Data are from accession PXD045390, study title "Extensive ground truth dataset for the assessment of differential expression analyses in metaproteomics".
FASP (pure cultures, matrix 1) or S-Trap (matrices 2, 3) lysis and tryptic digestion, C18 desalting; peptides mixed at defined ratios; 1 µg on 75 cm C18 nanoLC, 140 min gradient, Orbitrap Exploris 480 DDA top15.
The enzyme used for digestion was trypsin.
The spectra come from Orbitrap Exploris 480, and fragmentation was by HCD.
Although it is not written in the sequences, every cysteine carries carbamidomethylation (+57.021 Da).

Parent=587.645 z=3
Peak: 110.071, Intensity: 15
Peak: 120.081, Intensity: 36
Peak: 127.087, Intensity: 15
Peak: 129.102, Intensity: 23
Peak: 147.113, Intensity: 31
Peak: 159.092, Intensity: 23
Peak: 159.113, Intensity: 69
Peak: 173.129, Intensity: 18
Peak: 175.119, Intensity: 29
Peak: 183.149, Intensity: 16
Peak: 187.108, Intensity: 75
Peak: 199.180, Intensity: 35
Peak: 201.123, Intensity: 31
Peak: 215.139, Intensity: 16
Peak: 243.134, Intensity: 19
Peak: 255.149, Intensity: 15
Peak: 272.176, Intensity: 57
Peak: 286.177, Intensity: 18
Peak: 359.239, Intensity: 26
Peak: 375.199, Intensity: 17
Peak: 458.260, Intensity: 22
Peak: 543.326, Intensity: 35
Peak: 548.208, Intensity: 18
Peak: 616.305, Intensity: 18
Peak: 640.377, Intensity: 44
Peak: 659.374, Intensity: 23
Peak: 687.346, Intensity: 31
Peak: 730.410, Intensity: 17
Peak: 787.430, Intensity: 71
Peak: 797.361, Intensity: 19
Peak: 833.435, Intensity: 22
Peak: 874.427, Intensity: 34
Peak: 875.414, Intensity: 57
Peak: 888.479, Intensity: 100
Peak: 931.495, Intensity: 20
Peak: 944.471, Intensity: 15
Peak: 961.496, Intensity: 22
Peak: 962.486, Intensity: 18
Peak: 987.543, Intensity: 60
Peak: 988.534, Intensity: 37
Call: PIYAGNAIQTVQATDAK
Chance of being right: 85%
Other contenders: none in contention
Formula: C77H125N21O26
Calculated monoisotopic mass: 1759.9105 Da
Share of listed intensity explained: 17%
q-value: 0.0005
Explained peaks:
mz,ion
147.113,y1
833.435,y8
961.496,y9
616.305,b6
687.346,b7
129.102,y1-H2O
201.123,y2-NH3
944.471,y9-NH3
183.149,a2